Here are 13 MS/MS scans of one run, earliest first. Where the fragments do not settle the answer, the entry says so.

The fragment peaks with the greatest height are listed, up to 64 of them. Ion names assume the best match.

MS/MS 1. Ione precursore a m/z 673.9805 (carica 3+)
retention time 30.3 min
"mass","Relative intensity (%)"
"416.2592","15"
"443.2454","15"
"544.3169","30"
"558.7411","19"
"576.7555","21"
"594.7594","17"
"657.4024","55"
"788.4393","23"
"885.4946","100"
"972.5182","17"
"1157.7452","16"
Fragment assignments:
- y3, 416.2592
- y7(2+), 443.2454
- y4, 544.3169
- y5, 657.4024
- y6, 788.4393
- y7, 885.4946
- y8, 972.5182
Top candidate: GKEDEGEESSSPMLQIQR (fairly high, 90%)
Calculated mass: 2018.9215 Da | Intensity explained: 78% | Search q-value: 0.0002 | Protein: Cytoplasmic dynein 1 heavy chain 1 (dync1h1.L, A0A1L8F9X9) | Residues whose order the peaks leave open: G1-S10, I16-R18

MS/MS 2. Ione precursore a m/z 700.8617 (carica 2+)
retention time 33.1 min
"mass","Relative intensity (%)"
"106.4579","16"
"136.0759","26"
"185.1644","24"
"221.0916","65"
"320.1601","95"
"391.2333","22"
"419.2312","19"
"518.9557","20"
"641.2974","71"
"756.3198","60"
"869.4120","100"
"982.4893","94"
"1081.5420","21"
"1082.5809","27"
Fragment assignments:
- imm(Y), 136.0759
- b2, 221.0916
- b3, 320.1601
- a4, 391.2333
- b4, 419.2312
- y5, 641.2974
- y6, 756.3198
- y7, 869.4120
- y8, 982.4893
Top candidate: YGVVILDEAHER (high, 99%)
Calculated mass: 1399.7096 Da | Intensity explained: 84% | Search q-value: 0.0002 | Residues whose order the peaks leave open: Y1-G2, E8-R12

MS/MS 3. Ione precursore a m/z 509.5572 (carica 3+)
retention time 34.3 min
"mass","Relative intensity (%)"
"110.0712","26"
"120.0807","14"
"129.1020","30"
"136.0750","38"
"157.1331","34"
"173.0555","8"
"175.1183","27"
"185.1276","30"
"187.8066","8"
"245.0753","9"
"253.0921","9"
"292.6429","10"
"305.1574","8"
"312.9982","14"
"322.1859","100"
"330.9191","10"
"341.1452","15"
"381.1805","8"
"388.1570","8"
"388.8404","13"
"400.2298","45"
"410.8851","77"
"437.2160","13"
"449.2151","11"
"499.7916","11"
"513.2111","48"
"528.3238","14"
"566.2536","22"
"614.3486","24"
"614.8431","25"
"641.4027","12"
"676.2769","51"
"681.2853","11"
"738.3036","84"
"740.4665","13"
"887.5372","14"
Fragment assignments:
- imm(H), 110.0712
- imm(F), 120.0807
- imm(Y), 136.0750
- internal GD, 173.0555
- y1, 175.1183
- internal DE, 245.0753
- internal HD, 253.0921
- y2-NH3, 305.1574
- y2, 322.1859
- y5(2+), 341.1452
- y3, 437.2160
- b4-CH4SO, 449.2151
- b4, 513.2111
- y4, 566.2536
- b5, 676.2769
- y5, 681.2853
- y6, 738.3036
Top candidate: M[Oxidation]LHDYIGDEDFR (high, 99%)
Calculated mass: 1525.6507 Da | Intensity explained: 55% | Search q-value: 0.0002 | Residues whose order the peaks leave open: M1-D4

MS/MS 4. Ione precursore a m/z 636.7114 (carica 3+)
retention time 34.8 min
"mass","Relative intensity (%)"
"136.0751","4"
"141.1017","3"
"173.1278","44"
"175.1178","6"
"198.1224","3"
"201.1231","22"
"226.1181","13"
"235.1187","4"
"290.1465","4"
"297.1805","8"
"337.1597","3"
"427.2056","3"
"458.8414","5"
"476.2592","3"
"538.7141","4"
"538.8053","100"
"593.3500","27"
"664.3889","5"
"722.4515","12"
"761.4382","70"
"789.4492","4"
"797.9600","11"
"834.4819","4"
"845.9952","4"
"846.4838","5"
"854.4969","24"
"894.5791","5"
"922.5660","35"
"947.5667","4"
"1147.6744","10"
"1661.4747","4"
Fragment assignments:
- a2, 173.1278
- y1, 175.1178
- internal PQ-CO, 198.1224
- b2, 201.1231
- internal PQ, 226.1181
- internal PH, 235.1187
- y5(2+), 297.1805
- y5, 593.3500
- y6, 664.3889
- y7, 761.4382
- y14-NH3(2+), 789.4492
- y14(2+), 797.9600
- y15-NH3(2+), 845.9952
- y15(2+), 854.4969
- a8, 894.5791
- b8, 922.5660
- b10, 1147.6744
Top candidate: SIIIRPLEPQPAPHLAR (fairly high, 90%)
Calculated mass: 1907.1105 Da | Intensity explained: 65% | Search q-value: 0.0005 | Residues whose order the peaks leave open: S1-I2, I4-E8, P9-Q10, P13-A16

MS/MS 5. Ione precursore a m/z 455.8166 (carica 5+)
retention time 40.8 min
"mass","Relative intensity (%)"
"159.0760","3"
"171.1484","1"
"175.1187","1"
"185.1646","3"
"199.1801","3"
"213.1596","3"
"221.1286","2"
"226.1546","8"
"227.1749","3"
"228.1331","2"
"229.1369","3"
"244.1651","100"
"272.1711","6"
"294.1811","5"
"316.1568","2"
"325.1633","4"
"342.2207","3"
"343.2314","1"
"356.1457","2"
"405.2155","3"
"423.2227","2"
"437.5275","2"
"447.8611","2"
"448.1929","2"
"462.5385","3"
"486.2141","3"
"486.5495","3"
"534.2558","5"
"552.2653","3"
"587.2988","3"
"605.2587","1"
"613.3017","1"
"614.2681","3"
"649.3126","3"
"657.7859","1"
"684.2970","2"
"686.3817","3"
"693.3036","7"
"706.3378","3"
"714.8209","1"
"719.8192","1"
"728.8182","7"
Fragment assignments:
- b2, 159.0760
- y2, 294.1811
- y5-H2O(2+), 316.1568
- y5(2+), 325.1633
- internal PEE, 356.1457
- y3-H2O, 405.2155
- y3, 423.2227
- b12(3+), 462.5385
- b13(3+), 486.2141
- b13(3+) M+1, 486.5495
- y4-H2O, 534.2558
- y4, 552.2653
- b10-H2O(2+), 605.2587
- b10(2+), 614.2681
- y5, 649.3126
- b12-H2O(2+), 684.2970
- b12(2+), 693.3036
- y6, 706.3378
- b13-H2O(2+), 719.8192
- b13(2+), 728.8182
Top candidate: ASFNHFDRDHTGALGPEEFK (fairly high, 90%)
Calculated mass: 2274.0454 Da | Intensity explained: 30% | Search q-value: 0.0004 | Residues whose order the peaks leave open: A1-S2, F3-H10, T11-G12, F19-K20

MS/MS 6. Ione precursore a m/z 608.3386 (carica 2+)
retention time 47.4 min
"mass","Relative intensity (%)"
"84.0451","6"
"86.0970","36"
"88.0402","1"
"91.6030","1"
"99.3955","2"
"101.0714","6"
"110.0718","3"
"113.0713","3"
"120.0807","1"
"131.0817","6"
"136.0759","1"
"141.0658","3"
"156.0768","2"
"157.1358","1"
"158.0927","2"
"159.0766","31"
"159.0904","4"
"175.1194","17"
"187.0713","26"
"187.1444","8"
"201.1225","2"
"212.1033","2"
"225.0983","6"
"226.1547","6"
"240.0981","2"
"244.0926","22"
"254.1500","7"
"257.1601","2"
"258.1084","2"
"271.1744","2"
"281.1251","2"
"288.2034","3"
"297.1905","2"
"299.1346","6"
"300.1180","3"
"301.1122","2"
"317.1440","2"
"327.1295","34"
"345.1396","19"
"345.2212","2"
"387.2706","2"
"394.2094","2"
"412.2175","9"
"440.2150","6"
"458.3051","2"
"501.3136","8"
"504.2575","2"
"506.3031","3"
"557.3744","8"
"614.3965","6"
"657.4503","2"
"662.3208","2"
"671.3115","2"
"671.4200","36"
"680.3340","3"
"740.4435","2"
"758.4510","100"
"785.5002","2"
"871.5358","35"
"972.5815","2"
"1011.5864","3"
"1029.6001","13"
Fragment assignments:
- imm(L/I), 86.0970
- a1, 88.0402
- y1-NH3, 158.0927
- a2, 159.0766
- y1, 175.1194
- b2, 187.0713
- internal IS, 201.1225
- b3, 244.0926
- y2-NH3, 271.1744
- y2, 288.2034
- a4, 317.1440
- b4-H2O, 327.1295
- b4, 345.1396
- y3, 387.2706
- b5-H2O, 440.2150
- y4, 501.3136
- y10-H2O(2+), 506.3031
- y5, 614.3965
- y6, 671.4200
- y7-H2O, 740.4435
- y7, 758.4510
- y8, 871.5358
- y9, 972.5815
- y10-H2O, 1011.5864
- y10, 1029.6001
Top candidate: DAGTISGLNVLR (high, 99%)
Calculated mass: 1214.6619 Da | Intensity explained: 77% | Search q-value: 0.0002 | Residues whose order the peaks leave open: D1-A2

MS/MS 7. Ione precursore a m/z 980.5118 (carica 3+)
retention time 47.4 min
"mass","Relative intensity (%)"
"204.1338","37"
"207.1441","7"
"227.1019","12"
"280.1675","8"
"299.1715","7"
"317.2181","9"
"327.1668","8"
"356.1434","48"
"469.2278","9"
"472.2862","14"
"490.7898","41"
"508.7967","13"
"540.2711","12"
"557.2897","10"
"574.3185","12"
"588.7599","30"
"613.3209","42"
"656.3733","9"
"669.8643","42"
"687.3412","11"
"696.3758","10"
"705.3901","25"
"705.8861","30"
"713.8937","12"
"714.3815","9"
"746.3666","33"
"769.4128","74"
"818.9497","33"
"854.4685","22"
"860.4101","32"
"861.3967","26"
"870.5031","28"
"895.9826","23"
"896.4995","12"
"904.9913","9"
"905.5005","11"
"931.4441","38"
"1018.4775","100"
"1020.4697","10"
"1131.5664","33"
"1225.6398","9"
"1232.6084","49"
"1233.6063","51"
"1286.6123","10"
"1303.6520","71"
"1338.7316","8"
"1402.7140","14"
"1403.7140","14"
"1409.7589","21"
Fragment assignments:
- y2, 204.1338
- internal PE, 227.1019
- internal AQV, 299.1715
- y3, 317.2181
- b3-NH3, 327.1668
- internal PEE, 356.1434
- internal PEEI, 469.2278
- b4, 472.2862
- y5-NH3, 557.2897
- y5, 574.3185
- b11(2+), 613.3209
- b12(2+), 669.8643
- b13-H2O(2+), 696.3758
- b13(2+), 705.3901
- b13(2+) M+1, 705.8861
- y7, 746.3666
- b14(2+), 769.4128
- b15(2+), 818.9497
- b16(2+), 854.4685
- y8, 860.4101
- b8, 870.5031
- b17-H2O(2+), 895.9826
- b17(2+), 904.9913
- b17(2+) M+1, 905.5005
- y9, 931.4441
- y10, 1018.4775
- y11, 1131.5664
- b11, 1225.6398
- y12, 1232.6084
- y12 M+1, 1233.6063
- y13-NH3, 1286.6123
- y13, 1303.6520
- b12, 1338.7316
- y14, 1402.7140
- y14 M+1, 1403.7140
- b13, 1409.7589
Top candidate: KQSKPVTTPEEIAQVATISANGDQEIGK (high, 99%)
Calculated mass: 2938.5247 Da | Intensity explained: 83% | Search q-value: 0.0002 | Protein: 60 kDa heat shock protein, mitochondrial (hspd1.L, A0A1L8EX90) | Residues whose order the peaks leave open: K1-K4, P5-T8, P9-E11, G22-D23, Q24-E25, G27-K28

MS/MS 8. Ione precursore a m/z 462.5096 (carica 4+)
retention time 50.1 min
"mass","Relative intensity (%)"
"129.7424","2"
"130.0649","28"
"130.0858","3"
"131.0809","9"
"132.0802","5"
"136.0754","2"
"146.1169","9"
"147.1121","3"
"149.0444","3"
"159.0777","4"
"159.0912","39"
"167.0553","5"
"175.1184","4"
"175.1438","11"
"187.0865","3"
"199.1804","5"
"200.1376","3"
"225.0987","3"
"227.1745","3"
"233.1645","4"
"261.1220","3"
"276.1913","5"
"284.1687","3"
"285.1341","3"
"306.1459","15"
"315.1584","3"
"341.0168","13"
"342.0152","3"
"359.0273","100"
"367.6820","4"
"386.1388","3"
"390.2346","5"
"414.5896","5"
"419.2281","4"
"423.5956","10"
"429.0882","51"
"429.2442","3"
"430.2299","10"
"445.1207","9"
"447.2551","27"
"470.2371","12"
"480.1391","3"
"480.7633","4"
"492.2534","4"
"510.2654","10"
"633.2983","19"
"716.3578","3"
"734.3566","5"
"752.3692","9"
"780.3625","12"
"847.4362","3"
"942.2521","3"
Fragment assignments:
- y1-NH3, 130.0858
- a2, 131.0809
- y1, 147.1121
- b2, 159.0777
- y2, 284.1687
- b3, 306.1459
- y5-H2O(2+), 315.1584
- y6(2+), 367.6820
- b4, 419.2281
- y8(2+), 480.7633
- y4-H2O, 492.2534
- y4, 510.2654
- y6-H2O, 716.3578
- y6, 734.3566
- y7, 847.4362
Top candidate: SAFLLQNLLISHPEHK (fairly high, 90%)
Calculated mass: 1846.0101 Da | Intensity explained: 15% | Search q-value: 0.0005 | Residues whose order the peaks leave open: S1-A2, L5-L8, S11-H12, P13-E14

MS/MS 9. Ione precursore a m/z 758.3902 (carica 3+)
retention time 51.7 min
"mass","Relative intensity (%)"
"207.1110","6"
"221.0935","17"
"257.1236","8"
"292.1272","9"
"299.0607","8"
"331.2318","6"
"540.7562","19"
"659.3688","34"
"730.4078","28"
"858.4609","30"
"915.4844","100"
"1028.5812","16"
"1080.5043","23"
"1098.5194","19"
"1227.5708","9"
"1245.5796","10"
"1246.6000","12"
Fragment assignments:
- b2, 221.0935
- internal GGAA, 257.1236
- b3, 292.1272
- y3, 331.2318
- b11-H2O(2+), 540.7562
- y6, 659.3688
- y7, 730.4078
- y9, 858.4609
- y10, 915.4844
- y11, 1028.5812
- b11-H2O, 1080.5043
- b11, 1098.5194
- b12-H2O, 1227.5708
- b12, 1245.5796
Top candidate: YGAAEPHTIASFLGGAAAQEAIK (fairly high, 90%)
Calculated mass: 2272.1488 Da | Intensity explained: 93% | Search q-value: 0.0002 | Residues whose order the peaks leave open: Y1-G2, A4-S11, G15-A16, A18-E20, A21-K23

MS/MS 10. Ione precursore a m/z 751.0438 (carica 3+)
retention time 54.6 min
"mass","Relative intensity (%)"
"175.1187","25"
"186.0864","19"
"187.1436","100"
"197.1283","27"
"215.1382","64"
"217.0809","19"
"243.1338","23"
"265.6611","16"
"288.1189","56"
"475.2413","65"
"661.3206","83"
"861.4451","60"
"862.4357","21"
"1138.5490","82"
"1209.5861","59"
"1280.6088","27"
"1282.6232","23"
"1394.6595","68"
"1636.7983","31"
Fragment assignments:
- y1, 175.1187
- internal NA, 186.0864
- a2, 187.1436
- b2-H2O, 197.1283
- b2, 215.1382
- internal TD, 217.0809
- internal IE, 243.1338
- internal TDA, 288.1189
- y3, 475.2413
- y4, 661.3206
- y6, 861.4451
- y8, 1138.5490
- y9, 1209.5861
- y10, 1280.6088
- y11, 1394.6595
- y13, 1636.7983
Top candidate: LTTDAIELNAANYTVWHYR (high, 99%)
Calculated mass: 2250.1069 Da | Intensity explained: 93% | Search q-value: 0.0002 | Residues whose order the peaks leave open: L1-T2, T3-I6, E7-L8, N12-Y13, T14-V15, H17-Y18

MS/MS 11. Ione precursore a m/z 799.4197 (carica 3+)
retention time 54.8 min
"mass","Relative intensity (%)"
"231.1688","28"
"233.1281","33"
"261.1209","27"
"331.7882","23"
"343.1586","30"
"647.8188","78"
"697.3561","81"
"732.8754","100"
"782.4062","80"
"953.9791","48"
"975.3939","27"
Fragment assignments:
- y2, 231.1688
- internal PY-CO, 233.1281
- internal PY, 261.1209
- internal LDN, 343.1586
- b14(2+), 647.8188
- b15(2+), 697.3561
- b16(2+), 732.8754
- b17(2+), 782.4062
Top candidate: TKAIEHSDGGVAAGVAVLDNPYLV (low, 60%)

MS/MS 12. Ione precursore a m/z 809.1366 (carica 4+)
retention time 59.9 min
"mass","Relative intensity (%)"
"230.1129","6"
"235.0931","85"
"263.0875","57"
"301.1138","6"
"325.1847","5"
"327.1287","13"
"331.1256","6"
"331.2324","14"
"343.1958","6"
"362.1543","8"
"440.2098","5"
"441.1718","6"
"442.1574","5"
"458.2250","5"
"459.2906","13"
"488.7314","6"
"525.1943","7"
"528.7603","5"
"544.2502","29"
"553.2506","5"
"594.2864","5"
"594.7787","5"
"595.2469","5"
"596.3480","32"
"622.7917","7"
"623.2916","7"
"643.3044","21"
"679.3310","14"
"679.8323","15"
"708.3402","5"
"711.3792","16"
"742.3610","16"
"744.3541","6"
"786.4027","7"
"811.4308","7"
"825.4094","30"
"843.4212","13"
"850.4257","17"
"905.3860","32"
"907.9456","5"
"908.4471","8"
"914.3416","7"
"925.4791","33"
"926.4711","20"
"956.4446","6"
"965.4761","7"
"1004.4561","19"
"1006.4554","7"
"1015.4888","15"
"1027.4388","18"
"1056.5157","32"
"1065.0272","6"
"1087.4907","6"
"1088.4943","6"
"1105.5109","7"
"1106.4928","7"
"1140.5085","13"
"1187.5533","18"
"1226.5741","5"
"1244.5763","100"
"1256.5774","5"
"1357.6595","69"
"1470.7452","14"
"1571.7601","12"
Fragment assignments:
- internal GAT, 230.1129
- a2, 235.0931
- b2, 263.0875
- internal DGQ, 301.1138
- internal TND, 331.1256
- y3, 331.2324
- internal VDK, 343.1958
- b3, 362.1543
- internal VDKD, 458.2250
- y4, 459.2906
- y9(2+), 528.7603
- b10-H2O(2+), 544.2502
- b10(2+), 553.2506
- y10(2+), 594.2864
- y5, 596.3480
- y11(2+), 622.7917
- y11(2+) M+1, 623.2916
- y12(2+), 679.3310
- y12(2+) M+1, 679.8323
- y6, 711.3792
- y14(2+), 786.4027
- y16(2+), 850.4257
- b8, 905.3860
- y17(2+), 907.9456
- y8-NH3, 908.4471
- y8, 925.4791
- y18-NH3(2+), 956.4446
- b9, 1004.4561
- y19(2+), 1015.4888
- y9, 1056.5157
- y20(2+), 1065.0272
- b10-H2O, 1087.4907
- b10-NH3, 1088.4943
- b10, 1105.5109
- y10, 1187.5533
- y11-H2O, 1226.5741
- y11, 1244.5763
- y12, 1357.6595
- y13, 1470.7452
Top candidate: MMVDKDGQVTVTNDGATILGMMDVDHQIAK (high, 99%)
Calculated mass: 3232.5236 Da | Intensity explained: 75% | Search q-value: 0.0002 | Protein: T-complex protein 1 subunit epsilon (cct5.S, Q7ZTM0) | Residues whose order the peaks leave open: D4-Q8, T12-N13, G15-A16, D23-V24, I28-K30

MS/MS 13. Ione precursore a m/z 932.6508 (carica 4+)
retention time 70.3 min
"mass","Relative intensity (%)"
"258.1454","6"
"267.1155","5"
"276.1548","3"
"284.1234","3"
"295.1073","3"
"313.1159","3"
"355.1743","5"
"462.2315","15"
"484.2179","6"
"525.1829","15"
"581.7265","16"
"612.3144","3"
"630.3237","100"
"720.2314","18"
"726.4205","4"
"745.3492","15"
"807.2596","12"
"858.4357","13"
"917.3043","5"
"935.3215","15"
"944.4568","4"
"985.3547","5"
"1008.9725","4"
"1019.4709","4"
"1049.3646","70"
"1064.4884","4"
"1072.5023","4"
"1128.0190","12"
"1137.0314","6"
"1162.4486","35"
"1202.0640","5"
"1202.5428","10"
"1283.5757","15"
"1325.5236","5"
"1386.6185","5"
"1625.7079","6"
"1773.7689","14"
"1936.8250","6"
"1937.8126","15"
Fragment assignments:
- y2-H2O, 258.1454
- y2, 276.1548
- internal DPA, 284.1234
- internal PAW, 355.1743
- y3, 462.2315
- internal PAWE, 484.2179
- b8(2+), 525.1829
- b9(2+), 581.7265
- y5-H2O, 612.3144
- y5, 630.3237
- b5, 720.2314
- y6, 745.3492
- b6, 807.2596
- y7, 858.4357
- b7-H2O, 917.3043
- b7, 935.3215
- b8, 1049.3646
- y17(2+), 1072.5023
- y18-NH3(2+), 1128.0190
- b9, 1162.4486
- y19(2+), 1202.0640
- y20(2+), 1283.5757
- b10, 1325.5236
Top candidate: [Acetyl]-M[Oxidation]DHYDSQNIYMQQEDDWDRDLLLDPAWEK (fairly high, 90%)
Calculated mass: 3726.5879 Da | Intensity explained: 80% | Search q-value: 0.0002 | Residues whose order the peaks leave open: M1-D5, M11-Q12, Q13-L22, P25-A26, E28-K29

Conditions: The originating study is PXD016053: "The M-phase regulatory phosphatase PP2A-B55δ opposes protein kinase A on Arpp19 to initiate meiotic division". The sample derives from Xenopus laevis. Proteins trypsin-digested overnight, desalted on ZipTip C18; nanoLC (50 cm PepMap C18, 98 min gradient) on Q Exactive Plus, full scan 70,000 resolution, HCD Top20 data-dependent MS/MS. Protein digestion was performed with trypsin. Instrument | Q Exactive Plus.